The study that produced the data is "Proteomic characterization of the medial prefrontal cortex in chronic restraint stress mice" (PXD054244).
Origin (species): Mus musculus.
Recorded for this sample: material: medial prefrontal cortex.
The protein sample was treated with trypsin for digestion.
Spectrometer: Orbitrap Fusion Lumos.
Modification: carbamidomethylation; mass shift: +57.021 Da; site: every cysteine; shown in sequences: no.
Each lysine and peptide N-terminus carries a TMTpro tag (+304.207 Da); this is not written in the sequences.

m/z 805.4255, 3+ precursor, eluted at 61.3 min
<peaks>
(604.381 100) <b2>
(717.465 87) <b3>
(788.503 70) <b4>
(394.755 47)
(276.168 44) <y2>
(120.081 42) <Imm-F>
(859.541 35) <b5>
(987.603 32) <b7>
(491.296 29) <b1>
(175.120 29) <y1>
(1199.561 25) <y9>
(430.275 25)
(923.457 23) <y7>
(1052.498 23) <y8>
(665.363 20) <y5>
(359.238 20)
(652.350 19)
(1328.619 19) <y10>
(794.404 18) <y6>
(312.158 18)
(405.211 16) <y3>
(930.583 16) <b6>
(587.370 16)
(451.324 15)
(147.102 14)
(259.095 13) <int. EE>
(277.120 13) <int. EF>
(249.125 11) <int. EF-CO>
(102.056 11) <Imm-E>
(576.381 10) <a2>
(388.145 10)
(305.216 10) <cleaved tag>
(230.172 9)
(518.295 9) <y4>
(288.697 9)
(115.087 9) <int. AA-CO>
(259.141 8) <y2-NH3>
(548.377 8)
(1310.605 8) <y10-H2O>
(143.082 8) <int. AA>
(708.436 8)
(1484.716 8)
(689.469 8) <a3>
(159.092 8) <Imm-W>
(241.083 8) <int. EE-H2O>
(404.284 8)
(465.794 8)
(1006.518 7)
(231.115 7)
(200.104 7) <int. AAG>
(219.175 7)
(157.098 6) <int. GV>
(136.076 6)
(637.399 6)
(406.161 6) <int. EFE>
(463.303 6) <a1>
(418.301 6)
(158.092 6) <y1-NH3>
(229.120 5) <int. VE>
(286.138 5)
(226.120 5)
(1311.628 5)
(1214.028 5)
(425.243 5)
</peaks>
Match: WLLAAAGVEFEEEFLETR, 0.99
Modifications: only the fixed ones
Chemical formula: C106[13C]7H169N23[15N]2O33
Mass error: +2.3 ppm
Share of listed intensity explained: 72%
Bond coverage: 17 of 17
From protein: Glutathione S-transferase A4 (Gsta4, P24472)
Residues: 21-38
Organism: Mus musculus
Neutral mass: 2413.255 Da